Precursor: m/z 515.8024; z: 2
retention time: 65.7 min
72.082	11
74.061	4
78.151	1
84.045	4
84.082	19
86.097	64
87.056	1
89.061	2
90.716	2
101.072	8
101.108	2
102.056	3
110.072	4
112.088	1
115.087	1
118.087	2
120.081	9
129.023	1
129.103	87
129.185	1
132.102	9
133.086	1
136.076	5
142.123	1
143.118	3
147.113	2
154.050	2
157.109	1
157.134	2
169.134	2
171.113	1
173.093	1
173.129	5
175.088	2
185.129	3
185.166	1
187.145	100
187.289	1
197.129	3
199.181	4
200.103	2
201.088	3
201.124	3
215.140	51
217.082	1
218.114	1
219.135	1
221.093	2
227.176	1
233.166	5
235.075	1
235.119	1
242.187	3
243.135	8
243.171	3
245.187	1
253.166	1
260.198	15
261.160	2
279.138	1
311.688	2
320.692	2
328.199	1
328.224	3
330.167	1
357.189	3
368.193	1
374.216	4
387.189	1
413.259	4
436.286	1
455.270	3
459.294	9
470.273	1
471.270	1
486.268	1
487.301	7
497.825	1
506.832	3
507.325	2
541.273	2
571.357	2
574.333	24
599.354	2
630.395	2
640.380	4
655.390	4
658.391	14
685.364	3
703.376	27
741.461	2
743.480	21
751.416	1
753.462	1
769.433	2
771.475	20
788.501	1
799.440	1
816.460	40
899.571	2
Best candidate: TLLESIRQA
Confidence: 0.99
Theoretical neutral mass: 1029.5819 Da
Cleavages seen: 6 of 8
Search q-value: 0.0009
Residues whose order the peaks leave open: T1-L2, Q8-A9
Ion assignments:
74.061	a1
84.045	E-18 immonium
86.097	L/I immonium
101.072	Q immonium
102.056	E immonium
112.088	R-17 immonium
173.129	int. SI-28
187.145	a2
197.129	b2-18
199.181	int. LL-28
200.103	y2-18
201.088	y2-17
201.124	int. SI
215.140	b2
217.082	int. ES
218.114	y2
227.176	int. LL
243.135	int. LE
328.224	b3
330.167	int. LES
357.189	y3-17
374.216	y3
470.273	y4-17
486.268	int. ESIR
487.301	y4
574.333	y5
685.364	y6-18
703.376	y6
799.440	y7-17
816.460	y7

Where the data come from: The sample analysed here came from Homo sapiens. HLA-I complexes immunoprecipitated with cross-linked W6/32 antibody from 10^8 cells, C18 desalting, iRT spike-in; Easy-nLC 1200 with 450 mm C18 column, 120 min gradient, Q Exactive HF-X, DDA Top20 and DIA. Experimental condition: strain: HAP1; material: cultured cells; extract: HLA class I immunopeptides (W6/32 immunoprecipitation). Peptides analyzed as is, no protease digest. MS/MS fragmentation: HCD.